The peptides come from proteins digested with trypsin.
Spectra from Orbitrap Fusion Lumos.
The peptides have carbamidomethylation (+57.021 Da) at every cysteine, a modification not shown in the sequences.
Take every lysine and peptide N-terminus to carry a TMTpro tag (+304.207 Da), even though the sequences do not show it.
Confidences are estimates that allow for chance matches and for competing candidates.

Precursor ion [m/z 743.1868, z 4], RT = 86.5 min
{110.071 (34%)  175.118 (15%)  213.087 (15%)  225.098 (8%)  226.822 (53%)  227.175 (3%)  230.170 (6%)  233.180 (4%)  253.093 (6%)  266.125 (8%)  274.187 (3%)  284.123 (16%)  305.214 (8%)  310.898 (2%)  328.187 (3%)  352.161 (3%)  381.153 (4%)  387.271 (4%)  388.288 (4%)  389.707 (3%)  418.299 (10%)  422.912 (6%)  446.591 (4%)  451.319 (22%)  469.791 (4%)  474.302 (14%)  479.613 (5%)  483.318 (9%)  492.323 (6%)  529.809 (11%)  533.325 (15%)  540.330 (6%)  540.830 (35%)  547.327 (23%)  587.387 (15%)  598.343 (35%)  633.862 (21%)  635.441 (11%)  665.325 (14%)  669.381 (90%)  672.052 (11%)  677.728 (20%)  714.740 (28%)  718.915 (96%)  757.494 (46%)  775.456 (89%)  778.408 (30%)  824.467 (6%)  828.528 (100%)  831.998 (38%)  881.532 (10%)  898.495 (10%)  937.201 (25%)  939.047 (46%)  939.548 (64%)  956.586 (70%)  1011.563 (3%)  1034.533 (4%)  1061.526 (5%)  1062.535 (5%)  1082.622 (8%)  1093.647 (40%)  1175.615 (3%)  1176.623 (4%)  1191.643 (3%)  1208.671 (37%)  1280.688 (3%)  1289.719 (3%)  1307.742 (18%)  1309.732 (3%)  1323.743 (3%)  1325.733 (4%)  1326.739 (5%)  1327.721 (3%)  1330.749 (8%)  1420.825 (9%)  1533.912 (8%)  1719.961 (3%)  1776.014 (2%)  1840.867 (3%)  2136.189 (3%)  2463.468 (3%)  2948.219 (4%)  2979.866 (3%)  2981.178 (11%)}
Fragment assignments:
y1 +R 175.118
y2 +V 274.187
y3 +L 387.271
y4 +S 474.302
y5 +L 587.387
y7 +GL 757.494
y8 +A 828.528
y9 +Q 956.586
y10 +H 1093.647
y10++ 547.327
y11 +D 1208.671
y12 +V 1307.742
y13 +L 1420.825
y14 +L 1533.912
b1 +L 418.299
b2 +D 533.325
b3++ +K 483.318
b4++ +N(+0.98) 540.830
b5++ +D 598.343
b6++ +A 633.862
b7++ +A 669.381
b8++ +V 718.915
b9++ +L 775.456
b10++ +L 831.998
b11++ +V 881.532
b12++ +D 939.047
b13+++ +H 672.052
b14+++ +Q 714.740
y9-H2O++ 469.791
y11-NH3 1191.643
internal DH-CO 225.098
internal LL 227.175
internal DH 253.093
internal HQ 266.125
internal LVD 328.187
internal VDH 352.161
internal DHQ 381.153
Imm-H 110.071
whole tag 305.214
b12++ M+1 939.548
ID: LDKN(+0.98)DAAVLLVDHQAGLLSLVR (very strong)
Modifications: deamidation on N4
Chemical formula: C120[13C]14H227N31[15N]4O39
Calculated monoisotopic mass: 2968.7207 Da
Precursor error: -0.9 ppm
Observed mass: 2968.718 Da
Order taken from the database: G16-L17